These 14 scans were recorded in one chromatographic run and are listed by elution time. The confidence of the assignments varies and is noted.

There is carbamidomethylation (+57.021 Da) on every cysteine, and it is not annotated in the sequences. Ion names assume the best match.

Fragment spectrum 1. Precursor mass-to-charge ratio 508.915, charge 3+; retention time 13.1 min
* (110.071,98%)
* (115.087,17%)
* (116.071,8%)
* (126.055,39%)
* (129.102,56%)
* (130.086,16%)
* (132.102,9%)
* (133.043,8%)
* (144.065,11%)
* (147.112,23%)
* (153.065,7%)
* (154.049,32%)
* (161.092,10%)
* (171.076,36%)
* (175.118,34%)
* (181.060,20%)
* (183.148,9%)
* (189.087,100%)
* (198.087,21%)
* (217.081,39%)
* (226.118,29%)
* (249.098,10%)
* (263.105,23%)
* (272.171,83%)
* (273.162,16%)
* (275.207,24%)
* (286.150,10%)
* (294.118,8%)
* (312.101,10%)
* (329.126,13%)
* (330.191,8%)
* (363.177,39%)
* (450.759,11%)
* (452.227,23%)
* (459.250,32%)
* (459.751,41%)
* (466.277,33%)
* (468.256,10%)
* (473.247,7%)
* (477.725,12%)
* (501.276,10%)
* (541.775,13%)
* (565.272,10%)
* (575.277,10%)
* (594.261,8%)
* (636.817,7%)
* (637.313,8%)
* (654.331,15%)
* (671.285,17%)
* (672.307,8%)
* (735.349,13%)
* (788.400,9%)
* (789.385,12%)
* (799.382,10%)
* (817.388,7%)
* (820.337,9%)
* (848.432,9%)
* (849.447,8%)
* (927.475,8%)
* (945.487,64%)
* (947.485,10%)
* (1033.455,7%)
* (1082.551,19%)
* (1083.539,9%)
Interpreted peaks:
y1 +K 147.11
y2 +K 275.21
y6 735.35
y7 +L 848.43
y8 +P 945.49
y8^2+ 473.25
y9 +H 1082.55
y9^2+ 541.78
y11^2+ +PQ 654.33
b2 +SE 217.08
b7 789.39
y1-18 129.10
y1-17 130.09
y8-18 927.48
a2 189.09
internal-PQH 363.18
internal-PLSEED 671.29
immonium H 110.07
Peptide: SEPQHPLSEEDKK picked at isotope +1, probability 99%

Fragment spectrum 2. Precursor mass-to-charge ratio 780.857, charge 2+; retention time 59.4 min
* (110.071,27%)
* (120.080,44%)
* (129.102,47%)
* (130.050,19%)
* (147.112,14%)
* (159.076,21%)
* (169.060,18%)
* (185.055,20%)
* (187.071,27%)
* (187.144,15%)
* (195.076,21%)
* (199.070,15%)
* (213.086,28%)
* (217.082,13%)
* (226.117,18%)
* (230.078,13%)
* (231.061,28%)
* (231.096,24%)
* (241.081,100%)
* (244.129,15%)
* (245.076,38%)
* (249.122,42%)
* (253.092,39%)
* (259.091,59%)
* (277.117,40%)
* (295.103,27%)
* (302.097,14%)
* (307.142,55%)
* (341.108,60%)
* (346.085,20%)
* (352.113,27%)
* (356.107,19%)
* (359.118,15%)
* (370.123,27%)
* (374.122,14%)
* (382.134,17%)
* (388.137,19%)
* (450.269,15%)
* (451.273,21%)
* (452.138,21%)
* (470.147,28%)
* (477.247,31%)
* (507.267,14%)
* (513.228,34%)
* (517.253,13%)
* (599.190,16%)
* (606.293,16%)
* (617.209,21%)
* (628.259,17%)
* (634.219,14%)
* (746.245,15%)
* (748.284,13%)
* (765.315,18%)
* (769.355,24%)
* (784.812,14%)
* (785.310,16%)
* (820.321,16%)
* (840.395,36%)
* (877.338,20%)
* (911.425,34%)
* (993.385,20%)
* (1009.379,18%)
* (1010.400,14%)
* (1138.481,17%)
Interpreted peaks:
y1 +K 147.11
y2 +C 307.14
y4 +GL 477.25
y5 +E 606.29
y6 +Y 769.36
y7 +A 840.40
y8 +A 911.43
b2 +FE 277.12
y1-18 129.10
a2 249.12
immonium F 120.08
Peptide: FEEDKAAYEGLCK picked at isotope +1, probability 99%

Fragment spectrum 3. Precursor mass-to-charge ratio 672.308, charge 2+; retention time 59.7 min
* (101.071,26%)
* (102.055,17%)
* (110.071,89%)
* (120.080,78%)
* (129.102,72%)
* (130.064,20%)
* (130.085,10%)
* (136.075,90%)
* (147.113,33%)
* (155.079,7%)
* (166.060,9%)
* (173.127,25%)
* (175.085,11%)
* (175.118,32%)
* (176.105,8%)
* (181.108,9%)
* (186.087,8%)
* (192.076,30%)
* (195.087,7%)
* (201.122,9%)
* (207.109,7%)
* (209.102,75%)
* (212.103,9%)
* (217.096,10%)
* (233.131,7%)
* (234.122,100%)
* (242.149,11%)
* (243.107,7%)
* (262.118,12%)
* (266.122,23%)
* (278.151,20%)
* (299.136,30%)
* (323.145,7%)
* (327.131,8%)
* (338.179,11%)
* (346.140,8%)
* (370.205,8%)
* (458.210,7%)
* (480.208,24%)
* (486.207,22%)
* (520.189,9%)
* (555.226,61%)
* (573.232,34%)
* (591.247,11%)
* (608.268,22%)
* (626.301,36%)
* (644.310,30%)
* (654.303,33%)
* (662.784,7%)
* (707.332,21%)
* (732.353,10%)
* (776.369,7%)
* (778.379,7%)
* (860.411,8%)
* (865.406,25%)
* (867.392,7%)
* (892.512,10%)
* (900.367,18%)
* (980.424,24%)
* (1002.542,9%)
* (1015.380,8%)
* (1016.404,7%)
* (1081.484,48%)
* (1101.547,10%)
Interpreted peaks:
y1 +K 147.11
y2 +M 278.15
y4 +SD 480.21
y5 +Q 608.27
y6 +V 707.33
y7 +A 778.38
y8 +S 865.41
y9 +D 980.42
y10 +T 1081.48
b2 +NF 262.12
y1-18 129.10
y1-17 130.09
y5-17 591.25
b3-17 346.14
a2 234.12
prec-18^2+ 662.78
immonium Q 101.07
immonium F 120.08
Peptide: NFTDSAVQSDMK picked at isotope +1, probability 90%

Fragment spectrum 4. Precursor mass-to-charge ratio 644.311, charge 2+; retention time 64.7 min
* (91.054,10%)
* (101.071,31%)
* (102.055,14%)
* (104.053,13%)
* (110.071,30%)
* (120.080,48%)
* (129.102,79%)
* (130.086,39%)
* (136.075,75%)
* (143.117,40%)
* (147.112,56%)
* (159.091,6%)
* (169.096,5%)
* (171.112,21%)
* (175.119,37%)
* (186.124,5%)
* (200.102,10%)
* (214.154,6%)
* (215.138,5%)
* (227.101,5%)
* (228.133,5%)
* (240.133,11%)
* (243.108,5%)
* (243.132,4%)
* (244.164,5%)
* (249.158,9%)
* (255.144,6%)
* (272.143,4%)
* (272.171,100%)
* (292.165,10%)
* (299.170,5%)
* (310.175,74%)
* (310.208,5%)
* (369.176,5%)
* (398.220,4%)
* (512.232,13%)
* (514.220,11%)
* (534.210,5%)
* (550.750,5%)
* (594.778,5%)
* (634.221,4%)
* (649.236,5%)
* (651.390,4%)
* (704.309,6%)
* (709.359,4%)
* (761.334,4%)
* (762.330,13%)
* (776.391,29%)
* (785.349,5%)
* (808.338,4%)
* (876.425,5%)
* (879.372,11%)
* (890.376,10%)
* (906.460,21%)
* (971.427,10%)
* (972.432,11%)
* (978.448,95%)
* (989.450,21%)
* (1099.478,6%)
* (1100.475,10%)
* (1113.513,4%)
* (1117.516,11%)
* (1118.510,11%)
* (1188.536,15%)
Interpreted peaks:
y1 +K 147.11
y2 +Y 310.18
y4 +SD 512.23
y5 +D[Cation:Na] 649.24
y6 +L 762.33
y8 +NI 989.45
y9 +Q 1117.52
y10 +A 1188.54
y10^2+ 594.78
b2 +VA 171.11
b3 +Q 299.17
b7 776.39
b9 +SD 978.45
y1-18 129.10
y1-17 130.09
y2-18 292.17
y8-17 972.43
y9-17 1100.48
y9-17^2+ 550.75
a2 143.12
internal-AQ 200.10
internal-NI 228.13
internal-QN 243.11
immonium Q 101.07
immonium Y 136.08
y9 isotope 1118.51
Peptide: VAQNILDSDYK with a sodium ion in place of a proton (+21.982 Da) (unlocalised), probability 90%

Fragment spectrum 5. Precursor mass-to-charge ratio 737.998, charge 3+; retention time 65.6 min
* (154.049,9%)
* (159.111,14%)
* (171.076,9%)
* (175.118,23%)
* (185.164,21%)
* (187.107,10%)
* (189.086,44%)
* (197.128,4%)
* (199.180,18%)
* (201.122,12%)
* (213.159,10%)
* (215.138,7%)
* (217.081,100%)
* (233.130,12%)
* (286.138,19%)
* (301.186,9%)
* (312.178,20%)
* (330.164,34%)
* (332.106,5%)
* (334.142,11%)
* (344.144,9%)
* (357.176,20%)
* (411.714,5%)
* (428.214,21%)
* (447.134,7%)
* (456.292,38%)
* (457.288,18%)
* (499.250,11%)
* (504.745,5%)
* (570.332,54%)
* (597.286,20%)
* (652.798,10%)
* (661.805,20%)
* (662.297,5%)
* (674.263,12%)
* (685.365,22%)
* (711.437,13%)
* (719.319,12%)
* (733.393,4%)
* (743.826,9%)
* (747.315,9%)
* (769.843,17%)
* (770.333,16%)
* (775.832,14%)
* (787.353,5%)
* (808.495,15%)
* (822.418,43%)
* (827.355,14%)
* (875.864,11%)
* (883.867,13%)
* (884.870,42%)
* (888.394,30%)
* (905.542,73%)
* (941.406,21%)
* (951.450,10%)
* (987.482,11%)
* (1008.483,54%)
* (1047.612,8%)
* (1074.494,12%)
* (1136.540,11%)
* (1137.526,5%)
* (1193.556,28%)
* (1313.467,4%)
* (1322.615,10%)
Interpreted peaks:
y1 +R 175.12
y4 +PAL 456.29
y5 +N 570.33
y6 +D 685.37
y7 +H 822.42
y7^2+ 411.71
y8 +E 951.45
y9 +G 1008.48
y9^2+ 504.75
y10 +Q 1136.54
y11 +G 1193.56
y11^2+ 597.29
y12 +E 1322.62
y12^2+ 661.81
y13^2+ +D 719.32
y14^2+ +T 769.84
y15^2+ +D 827.36
y16^2+ +D 884.87
y17^2+ +I 941.41
b2 +SE 217.08
b3 +I 330.16
y12-18^2+ 652.80
y16-18^2+ 875.86
a2 189.09
internal-DDT 332.11
internal-IDD 344.14
internal-DDTD 447.13
Peptide: SEIIDDTDEGQGEHDNPALR picked at isotope +1, probability 99%

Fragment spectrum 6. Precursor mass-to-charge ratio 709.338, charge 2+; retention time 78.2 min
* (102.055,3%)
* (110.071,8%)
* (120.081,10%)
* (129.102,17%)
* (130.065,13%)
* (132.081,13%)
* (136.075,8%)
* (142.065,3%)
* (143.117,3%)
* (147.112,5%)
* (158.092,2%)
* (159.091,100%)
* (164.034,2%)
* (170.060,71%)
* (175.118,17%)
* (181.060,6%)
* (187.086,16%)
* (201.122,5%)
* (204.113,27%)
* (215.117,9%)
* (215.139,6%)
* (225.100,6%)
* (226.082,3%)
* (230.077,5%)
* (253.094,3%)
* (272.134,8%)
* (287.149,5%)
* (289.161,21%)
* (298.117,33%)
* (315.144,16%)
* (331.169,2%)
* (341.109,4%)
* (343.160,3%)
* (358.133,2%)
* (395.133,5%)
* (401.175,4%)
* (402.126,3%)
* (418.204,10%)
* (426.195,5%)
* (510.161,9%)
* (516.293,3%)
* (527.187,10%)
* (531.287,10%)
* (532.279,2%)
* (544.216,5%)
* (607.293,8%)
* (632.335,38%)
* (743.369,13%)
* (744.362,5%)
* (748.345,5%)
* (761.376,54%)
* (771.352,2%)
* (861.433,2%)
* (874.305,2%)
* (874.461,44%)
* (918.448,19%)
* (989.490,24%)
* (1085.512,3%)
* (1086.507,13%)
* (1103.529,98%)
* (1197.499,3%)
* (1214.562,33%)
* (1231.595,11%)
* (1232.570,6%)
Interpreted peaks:
y1 +R 175.12
y2 +N 289.16
y3 +E 418.20
y4 +L 531.29
y5 +T 632.34
y6 +E 761.38
y7 +I 874.46
y8 +N[Deamidated] 989.49
y9 +N 1103.53
y10 +Q 1231.60
b2 +WQ 315.14
b4 +NN[Deamidated] 544.22
y1-17 158.09
y2-17 272.13
y3-17 401.18
y6-18 743.37
y9-18 1085.51
y9-17 1086.51
y10-17 1214.56
y10-18^2+ 607.29
b2-17 298.12
b4-17 527.19
a2 287.15
internal-TL 215.14
internal-NN[Deamidated] 230.08
internal-NN[Deamidated]I 343.16
internal-QNN[Deamidated] 358.13
immonium E 102.06
immonium W 159.09
Peptide: WQNN[Deamidated]IETLENR, probability 99%

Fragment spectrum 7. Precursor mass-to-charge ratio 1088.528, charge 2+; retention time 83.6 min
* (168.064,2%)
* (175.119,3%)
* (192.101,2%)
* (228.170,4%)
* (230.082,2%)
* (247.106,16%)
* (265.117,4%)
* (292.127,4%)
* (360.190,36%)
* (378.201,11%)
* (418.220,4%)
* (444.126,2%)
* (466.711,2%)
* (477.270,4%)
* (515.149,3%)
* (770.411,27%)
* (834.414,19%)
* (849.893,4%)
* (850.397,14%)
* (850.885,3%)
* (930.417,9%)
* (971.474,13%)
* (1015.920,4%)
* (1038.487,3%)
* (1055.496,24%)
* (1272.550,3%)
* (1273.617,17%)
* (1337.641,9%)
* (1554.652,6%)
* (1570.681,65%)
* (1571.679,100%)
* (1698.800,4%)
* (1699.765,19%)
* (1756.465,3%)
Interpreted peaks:
y1 +R 175.12
y3 +GW 418.22
y9 1055.50
y11 +GC 1272.55
y14 +PNS 1570.68
y15 +K 1698.80
y15^2+ 849.89
b2 +YT 265.12
b3 +L 378.20
b4 +V 477.27
y9-17 1038.49
b2-18 247.11
b3-18 360.19
internal-VK 228.17
y15^2+ isotope 850.40
y14 isotope 1571.68
Peptide: YTLVKPNSGCPPGWAEGWR picked at isotope +1, probability 90%

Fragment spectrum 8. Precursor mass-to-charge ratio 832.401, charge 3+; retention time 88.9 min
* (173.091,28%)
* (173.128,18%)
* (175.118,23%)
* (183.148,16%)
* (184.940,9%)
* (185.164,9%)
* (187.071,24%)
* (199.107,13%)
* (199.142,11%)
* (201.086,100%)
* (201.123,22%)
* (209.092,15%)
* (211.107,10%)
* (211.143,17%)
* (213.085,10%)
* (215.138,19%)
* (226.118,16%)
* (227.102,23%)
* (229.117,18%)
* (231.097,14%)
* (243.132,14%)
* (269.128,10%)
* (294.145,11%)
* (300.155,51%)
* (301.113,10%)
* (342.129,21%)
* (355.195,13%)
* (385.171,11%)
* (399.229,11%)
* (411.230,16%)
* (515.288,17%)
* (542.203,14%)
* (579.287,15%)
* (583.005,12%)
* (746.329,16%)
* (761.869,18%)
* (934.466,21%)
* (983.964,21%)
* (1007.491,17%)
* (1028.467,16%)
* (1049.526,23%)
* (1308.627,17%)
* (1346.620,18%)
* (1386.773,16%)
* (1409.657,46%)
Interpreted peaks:
y1 +R 175.12
y4 +EM[Oxidation]K 579.29
y10 1308.63
y11 +T 1409.66
y12^2+ +L 761.87
y16^2+ 983.96
b2 +AE 201.09
b3 +V 300.16
b4 +V 399.23
y4-64 515.29
a2 173.09
Peptide: AEVVETVEDLTEEDDIKEM[Oxidation]KR picked at isotope +1, probability 90%

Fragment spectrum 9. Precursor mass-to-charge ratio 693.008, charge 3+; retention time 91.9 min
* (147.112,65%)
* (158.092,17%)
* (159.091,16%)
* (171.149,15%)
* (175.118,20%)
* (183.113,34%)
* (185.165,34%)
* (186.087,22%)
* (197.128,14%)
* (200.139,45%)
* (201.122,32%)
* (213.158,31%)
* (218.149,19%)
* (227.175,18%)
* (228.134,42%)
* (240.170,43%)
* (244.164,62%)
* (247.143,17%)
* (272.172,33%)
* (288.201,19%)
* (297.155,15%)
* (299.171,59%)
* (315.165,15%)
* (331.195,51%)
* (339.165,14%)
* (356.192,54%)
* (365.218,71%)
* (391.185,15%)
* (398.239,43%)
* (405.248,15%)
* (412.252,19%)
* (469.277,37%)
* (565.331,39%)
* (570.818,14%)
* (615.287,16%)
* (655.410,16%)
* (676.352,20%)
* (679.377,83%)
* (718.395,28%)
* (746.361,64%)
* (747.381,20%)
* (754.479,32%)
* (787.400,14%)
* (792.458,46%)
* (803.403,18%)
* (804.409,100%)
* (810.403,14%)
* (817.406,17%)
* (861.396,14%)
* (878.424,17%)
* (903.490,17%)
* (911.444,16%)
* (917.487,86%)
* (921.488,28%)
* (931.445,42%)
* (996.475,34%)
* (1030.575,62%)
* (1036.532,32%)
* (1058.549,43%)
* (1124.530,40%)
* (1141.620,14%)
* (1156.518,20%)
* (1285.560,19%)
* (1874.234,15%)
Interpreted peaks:
y1 +K 147.11
y3 +PS 331.20
y7 746.36
y8 +A 817.41
y9 +N 931.45
b2 +NA 186.09
b3 +I 299.17
b4 +I 412.25
b9 917.49
a2 158.09
Peptide: NAIIVFSDGEVNAGTQEPSK picked at isotope +1, probability 75%; alternatively NAIIVFSDGEVN[Deamidated]AGTQEPSK, probability 10%

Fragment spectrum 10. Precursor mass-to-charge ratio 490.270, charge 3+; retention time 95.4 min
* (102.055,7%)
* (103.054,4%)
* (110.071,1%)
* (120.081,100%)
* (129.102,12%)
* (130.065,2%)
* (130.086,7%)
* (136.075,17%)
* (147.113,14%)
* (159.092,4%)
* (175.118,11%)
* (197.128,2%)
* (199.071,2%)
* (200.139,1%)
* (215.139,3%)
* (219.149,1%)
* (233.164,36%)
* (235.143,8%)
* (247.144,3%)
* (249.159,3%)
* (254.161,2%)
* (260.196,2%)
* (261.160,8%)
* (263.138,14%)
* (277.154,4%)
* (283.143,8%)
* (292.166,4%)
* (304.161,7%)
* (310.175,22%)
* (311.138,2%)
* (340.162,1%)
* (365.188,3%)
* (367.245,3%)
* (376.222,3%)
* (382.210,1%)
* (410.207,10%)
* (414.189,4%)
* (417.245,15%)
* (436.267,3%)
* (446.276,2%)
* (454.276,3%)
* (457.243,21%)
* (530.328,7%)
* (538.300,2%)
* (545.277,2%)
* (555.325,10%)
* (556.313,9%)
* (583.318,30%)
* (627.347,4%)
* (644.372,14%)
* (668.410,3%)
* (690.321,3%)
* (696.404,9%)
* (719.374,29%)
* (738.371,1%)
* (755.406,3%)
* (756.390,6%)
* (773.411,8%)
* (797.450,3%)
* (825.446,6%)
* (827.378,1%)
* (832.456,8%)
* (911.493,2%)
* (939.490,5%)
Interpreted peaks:
y1 +R 175.12
y2 +E 304.16
y3 +L 417.25
y4 +L 530.33
y5 +N 644.37
y6 +E 773.41
b2 +RP 254.16
b3 +L 367.25
b4 +S 454.28
b5 +E 583.32
b5^2+ 292.17
b6 +I 696.40
b7 +E 825.45
b8 +N 939.49
y5-17 627.35
y6-18 755.41
y6-17 756.39
b4-18 436.27
a5 555.33
a6 668.41
a7 797.45
a8 911.49
immonium E 102.06
Peptide: RPLSEIENLLER, probability 90%

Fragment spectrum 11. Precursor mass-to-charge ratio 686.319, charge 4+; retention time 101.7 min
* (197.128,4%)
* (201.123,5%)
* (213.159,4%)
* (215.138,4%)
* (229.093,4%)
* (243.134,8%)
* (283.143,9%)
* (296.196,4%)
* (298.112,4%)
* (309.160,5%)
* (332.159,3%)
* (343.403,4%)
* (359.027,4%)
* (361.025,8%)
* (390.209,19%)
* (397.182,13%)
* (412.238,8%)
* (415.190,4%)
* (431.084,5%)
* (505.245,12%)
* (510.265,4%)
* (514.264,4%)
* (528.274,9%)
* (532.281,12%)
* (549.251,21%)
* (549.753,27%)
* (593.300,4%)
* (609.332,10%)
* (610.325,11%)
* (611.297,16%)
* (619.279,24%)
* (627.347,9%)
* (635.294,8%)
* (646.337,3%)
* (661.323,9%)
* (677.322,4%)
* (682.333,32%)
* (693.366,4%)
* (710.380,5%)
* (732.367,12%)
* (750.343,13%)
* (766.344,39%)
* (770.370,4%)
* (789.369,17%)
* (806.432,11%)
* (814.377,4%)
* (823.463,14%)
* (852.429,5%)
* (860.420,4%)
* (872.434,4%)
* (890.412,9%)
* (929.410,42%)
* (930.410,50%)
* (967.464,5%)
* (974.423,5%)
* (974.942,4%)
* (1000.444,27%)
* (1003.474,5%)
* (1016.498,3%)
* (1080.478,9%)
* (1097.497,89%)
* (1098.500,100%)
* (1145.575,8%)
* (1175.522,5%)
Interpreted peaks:
y4 611.30
y5 +A 682.33
y7 +GI 852.43
y8 +D 967.46
b2 +VL 213.16
b11^2+ 635.29
b13^2+ +TE 750.34
b17^2+ 974.42
y9-17 1097.50
y9-17^2+ 549.25
internal-TASH 397.18
internal-LRED 514.26
y9-17^2+ isotope 549.75
y9-17 isotope 1098.50
Peptide: VLREDTASHMETEQ[Deamidated]FDGIACYLR, probability 50%; alternatively VLREDTASHMETEQFDGIACYLR picked at isotope +1, probability 40%

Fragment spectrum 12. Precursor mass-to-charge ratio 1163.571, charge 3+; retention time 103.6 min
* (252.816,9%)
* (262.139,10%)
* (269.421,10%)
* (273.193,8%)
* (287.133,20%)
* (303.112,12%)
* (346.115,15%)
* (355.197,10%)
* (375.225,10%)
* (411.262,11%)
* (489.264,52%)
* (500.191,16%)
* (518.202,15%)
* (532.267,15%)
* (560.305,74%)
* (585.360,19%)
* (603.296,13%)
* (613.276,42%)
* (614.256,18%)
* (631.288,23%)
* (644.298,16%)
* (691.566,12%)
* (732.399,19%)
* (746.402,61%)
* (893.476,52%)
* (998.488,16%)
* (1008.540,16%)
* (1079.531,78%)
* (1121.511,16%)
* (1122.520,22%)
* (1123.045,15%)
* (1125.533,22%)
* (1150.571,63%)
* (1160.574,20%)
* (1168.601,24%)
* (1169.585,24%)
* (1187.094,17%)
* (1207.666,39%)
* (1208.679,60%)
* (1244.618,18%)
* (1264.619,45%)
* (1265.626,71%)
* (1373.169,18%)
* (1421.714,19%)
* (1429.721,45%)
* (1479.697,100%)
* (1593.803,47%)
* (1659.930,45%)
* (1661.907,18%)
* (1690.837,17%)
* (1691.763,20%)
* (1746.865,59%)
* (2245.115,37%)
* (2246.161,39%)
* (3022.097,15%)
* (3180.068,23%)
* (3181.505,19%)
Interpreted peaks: none
Peptide: unassigned

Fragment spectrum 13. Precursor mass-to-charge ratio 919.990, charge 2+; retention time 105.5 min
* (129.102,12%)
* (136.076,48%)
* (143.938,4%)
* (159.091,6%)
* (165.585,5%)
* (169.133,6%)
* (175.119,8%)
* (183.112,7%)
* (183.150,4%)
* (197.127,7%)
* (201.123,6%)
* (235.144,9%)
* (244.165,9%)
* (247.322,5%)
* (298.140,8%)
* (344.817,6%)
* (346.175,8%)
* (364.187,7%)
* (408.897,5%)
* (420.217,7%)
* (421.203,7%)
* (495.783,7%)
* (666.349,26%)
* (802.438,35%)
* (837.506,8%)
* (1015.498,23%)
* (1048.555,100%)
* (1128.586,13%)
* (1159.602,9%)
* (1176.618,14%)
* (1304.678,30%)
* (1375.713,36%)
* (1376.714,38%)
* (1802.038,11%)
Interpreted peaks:
y1 +R 175.12
y6 666.35
y9 +PWV 1048.56
y10 +Q 1176.62
y11 +Q 1304.68
y12 +A 1375.71
b2 +IS 201.12
b3 +Y 364.19
y10-17 1159.60
b2-18 183.11
b3-18 346.18
immonium Y 136.08
immonium W 159.09
y12 isotope 1376.71
Peptide: ISYVAQQPWVFSASVR picked at isotope +1, probability 99%

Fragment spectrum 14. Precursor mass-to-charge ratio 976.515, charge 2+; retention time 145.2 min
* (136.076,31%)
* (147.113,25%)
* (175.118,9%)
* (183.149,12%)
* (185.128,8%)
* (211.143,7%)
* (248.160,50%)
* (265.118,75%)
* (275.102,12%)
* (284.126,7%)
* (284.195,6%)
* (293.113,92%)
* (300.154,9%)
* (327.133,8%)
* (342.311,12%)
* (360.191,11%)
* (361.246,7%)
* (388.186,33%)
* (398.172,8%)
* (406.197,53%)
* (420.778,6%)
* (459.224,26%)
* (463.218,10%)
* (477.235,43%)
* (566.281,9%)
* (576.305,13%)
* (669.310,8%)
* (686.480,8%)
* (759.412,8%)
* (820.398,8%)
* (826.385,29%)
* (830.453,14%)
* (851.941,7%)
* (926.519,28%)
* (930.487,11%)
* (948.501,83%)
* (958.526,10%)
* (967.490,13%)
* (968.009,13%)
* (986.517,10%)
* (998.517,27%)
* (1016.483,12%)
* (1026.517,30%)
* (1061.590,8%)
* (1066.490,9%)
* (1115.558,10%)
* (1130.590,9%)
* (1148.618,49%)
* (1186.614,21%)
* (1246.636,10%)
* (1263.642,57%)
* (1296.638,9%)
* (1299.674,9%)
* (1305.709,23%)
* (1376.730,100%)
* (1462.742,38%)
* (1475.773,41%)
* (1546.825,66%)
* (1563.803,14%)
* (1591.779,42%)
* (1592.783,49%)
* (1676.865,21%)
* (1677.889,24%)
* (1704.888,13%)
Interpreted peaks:
y1 +K 147.11
y2 +T 248.16
y3 +I 361.25
y8 948.50
y9 +L 1061.59
y10 +S 1148.62
y11 +D 1263.64
y12 +L 1376.73
y13 +V 1475.77
y14 +A 1546.83
y15^2+ +I 830.45
b2 +EY 293.11
b3 +I 406.20
b4 +A 477.24
b5 +V 576.31
b13 1462.74
b14 +E 1591.78
b15 +I 1704.89
y8-18 930.49
y10-18 1130.59
y11-17 1246.64
b2-18 275.10
b3-18 388.19
b4-18 459.22
b9-18 986.52
a2 265.12
a15 1676.87
prec-17^2+ 968.01
internal-LP-28 183.15
internal-IA 185.13
internal-LP 211.14
internal-IAV 284.20
immonium Y 136.08
b14 isotope 1592.78
Peptide: EYIAVLDSLPPLEEITK, carrying a sodium ion in place of a proton (+21.982 Da) at an undetermined site, probability 90%

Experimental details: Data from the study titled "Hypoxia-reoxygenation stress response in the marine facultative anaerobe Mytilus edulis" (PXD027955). This one is from Mytilus edulis. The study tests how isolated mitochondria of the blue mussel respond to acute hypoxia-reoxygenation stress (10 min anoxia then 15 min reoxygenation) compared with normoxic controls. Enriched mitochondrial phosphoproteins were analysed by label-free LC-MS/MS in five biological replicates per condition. The proteins had been digested by trypsin. The spectra were recorded on Q Exactive.